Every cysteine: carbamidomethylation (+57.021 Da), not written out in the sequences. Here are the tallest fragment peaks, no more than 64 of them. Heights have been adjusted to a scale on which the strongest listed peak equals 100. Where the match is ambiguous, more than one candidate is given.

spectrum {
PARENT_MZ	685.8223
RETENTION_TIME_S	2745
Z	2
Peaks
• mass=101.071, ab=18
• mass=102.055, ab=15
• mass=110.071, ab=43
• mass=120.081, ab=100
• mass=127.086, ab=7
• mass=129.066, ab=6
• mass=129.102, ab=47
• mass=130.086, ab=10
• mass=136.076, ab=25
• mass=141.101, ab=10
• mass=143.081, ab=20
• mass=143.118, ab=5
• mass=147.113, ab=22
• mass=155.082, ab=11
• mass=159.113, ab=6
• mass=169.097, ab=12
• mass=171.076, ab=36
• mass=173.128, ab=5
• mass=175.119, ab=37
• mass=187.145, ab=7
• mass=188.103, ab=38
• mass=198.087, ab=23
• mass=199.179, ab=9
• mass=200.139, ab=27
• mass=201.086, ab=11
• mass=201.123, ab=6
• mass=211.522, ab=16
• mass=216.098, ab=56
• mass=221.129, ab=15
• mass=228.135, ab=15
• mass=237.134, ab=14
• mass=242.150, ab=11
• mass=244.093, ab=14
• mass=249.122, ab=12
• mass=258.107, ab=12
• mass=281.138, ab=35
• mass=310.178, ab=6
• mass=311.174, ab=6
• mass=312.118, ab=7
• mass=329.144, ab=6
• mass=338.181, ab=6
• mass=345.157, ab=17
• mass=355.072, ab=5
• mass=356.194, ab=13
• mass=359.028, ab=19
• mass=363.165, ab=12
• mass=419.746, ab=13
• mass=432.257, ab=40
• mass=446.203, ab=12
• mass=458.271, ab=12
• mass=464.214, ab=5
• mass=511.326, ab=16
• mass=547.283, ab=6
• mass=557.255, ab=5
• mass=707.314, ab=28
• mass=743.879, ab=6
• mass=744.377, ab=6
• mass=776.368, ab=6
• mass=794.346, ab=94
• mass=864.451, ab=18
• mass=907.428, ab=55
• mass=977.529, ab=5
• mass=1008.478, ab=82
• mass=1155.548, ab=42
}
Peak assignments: 175.119 = y1+, 432.257 = y4+, 547.283 = y5+, 707.314 = y6+, 794.346 = y7+, 907.428 = y8+, 1008.478 = y9+, 1155.548 = y10+, 216.098 = b2+, 363.165 = b3+, 464.214 = b4+, 198.087 = b2-H2O+, 345.157 = b3-H2O+, 446.203 = b4-H2O+, 188.103 = a2+, 173.128 = int(LS-CO), 201.123 = int(LS), 221.129 = int(TF-CO), 249.122 = int(TF), 120.081 = Imm-F
ID: NTFTLSCDGSLR [99%]
Chemical formula: C56H91N17O21S | Error: +0.3 ppm | Explained intensity: 53% | Bond coverage: 8 of 11 | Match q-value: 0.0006 | Protein: Apolipoprotein B-100 (APOB, P04114) | Position in protein: 1416-1427 | Species: Homo sapiens | Measured neutral mass: 1369.630 Da

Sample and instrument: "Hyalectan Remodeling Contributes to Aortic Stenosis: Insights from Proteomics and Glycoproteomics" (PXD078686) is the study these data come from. Taxonomy: Homo sapiens. Recorded for this sample: material: aortic valve leaflet; extract: 4 M guanidine hydrochloride extract (core matrisome), deglycosylated. Proteolysis: trypsin. Acquired on Q Exactive HF with HCD.